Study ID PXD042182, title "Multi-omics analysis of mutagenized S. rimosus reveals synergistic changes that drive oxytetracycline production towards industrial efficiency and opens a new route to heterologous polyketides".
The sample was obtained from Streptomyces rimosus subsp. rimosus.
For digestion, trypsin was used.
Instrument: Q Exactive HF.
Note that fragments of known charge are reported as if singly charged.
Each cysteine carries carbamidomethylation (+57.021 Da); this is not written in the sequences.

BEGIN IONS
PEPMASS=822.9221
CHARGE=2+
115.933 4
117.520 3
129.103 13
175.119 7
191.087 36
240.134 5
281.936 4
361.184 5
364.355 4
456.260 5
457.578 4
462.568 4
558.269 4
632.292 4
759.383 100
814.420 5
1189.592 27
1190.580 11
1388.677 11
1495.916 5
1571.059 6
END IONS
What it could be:
1) KQGAAPAVTAEKDCAK | 0.60
Observed mass: 1643.830 Da
Labelled peaks: 1189.592 y11, 1388.677 y14, 456.260 b5, 129.103 y1-H2O, 240.134 b2-NH3, 814.420 parent-NH3 2+